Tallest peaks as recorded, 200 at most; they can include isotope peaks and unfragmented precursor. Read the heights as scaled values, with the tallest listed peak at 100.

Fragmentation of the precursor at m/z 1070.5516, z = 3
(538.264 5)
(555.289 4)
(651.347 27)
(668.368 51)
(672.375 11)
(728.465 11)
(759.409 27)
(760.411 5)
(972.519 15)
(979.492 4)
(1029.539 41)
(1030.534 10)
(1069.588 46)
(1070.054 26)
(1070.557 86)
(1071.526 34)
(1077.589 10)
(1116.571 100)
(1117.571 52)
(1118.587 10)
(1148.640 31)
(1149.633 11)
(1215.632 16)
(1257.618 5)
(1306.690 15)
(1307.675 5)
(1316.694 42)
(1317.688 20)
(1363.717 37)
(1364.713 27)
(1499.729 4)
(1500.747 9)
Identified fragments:
672.375 → y7
759.409 → y8
972.519 → y11
1029.539 → y12
1116.571 → y13
1215.632 → y14
1316.694 → y15
760.411 → y8 iso1
1030.534 → y12 iso1
1117.571 → y13 iso1
1317.688 → y15 iso1
Putative IDs:
1. QPLELTESTEKFDIYVTVSGGGVSGQAGAIR	tentative

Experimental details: The sample comes from Pseudomonas putida KT2440. Experimental condition: strain: PaW85 (KT2440 isogenic); material: whole cells; genotype: rluA deletion; medium: M9 glucose + casamino acids; time: mid-log phase. Digestion: trypsin. MS used: LTQ Orbitrap XL.